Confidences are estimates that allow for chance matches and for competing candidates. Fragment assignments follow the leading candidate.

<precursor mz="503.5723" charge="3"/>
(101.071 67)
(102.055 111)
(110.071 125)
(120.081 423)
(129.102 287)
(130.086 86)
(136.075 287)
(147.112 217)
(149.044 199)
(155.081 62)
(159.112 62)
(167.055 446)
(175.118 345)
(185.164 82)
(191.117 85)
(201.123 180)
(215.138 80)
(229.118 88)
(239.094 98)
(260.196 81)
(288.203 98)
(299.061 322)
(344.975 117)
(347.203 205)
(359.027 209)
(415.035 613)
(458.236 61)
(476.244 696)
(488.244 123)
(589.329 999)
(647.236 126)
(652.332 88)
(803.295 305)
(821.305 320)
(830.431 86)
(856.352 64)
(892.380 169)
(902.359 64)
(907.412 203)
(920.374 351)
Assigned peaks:
- y1, 175.118
- y3, 347.203
- y4, 476.244
- y5, 589.329
- b5, 647.236
- b7, 821.305
- b8, 920.374
- y4-18, 458.236
- b7-18, 803.295
- b8-18, 902.359
- a1, 102.055
- a8, 892.380
What it could be:
1. ERMDDSSVLEATR (confidence 99%)
Modifications: none
Calculated mass: 1507.6937 Da
Error: +0.9 ppm
Explained intensity: 43%
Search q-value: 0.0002
Observed mass: 1507.695 Da

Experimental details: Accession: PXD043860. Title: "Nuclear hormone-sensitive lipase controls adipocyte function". Organism(s): Homo sapiens. The peptides result from digestion with trypsin. The peptides were measured on Q Exactive. The software merged each recognised isotope cluster into one peak at charge 1.